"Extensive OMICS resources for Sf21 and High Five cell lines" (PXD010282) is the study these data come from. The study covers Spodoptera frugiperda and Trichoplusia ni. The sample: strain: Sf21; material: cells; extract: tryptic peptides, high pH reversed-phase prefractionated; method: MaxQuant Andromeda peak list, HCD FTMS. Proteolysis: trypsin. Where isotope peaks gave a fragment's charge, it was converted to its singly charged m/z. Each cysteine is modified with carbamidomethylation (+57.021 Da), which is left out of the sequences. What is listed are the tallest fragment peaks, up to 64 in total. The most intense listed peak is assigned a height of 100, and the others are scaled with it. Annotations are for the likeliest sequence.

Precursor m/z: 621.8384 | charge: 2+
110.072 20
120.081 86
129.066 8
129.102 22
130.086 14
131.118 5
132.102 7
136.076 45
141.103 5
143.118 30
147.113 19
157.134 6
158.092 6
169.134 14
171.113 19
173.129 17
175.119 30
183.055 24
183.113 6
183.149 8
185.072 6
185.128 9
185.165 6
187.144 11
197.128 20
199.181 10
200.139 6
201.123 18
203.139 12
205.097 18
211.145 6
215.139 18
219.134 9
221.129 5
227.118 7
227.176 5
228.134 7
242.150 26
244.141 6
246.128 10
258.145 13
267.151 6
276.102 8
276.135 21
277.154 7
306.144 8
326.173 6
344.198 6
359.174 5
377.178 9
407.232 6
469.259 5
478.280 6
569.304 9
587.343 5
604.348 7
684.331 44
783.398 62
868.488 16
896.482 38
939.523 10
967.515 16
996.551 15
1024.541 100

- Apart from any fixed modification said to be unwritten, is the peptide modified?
  No, there is none to report.

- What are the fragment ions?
  y2 +LS 219.134
b2 +SR 244.141
b5 +PLD 569.304
b6 +D 684.331
b7 +V 783.398
b8 +L 896.482
b9 +A 967.515
b10 +G 1024.541
y2-H2O 201.123
y3-H2O 258.145
a8 868.488
a9 939.523
a10 996.551
int LAG 242.150
int PLD 326.173

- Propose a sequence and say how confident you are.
  - SRPLDDVLAGLS, 99%

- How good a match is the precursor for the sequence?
  The calculated m/z equals 621.8381; accordingly, the error equals +0.5 ppm.

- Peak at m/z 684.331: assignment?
  m/z 684.331: b6, the first 6 residues (SRPLDD), charge 1+.

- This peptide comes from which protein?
  Eukaryotic translation initiation factor 4 gamma 2 (SFRICE_015756, A0A2H1WB92, Spodoptera frugiperda), residues 372 to 383 (other genes whose proteins hold it: 2).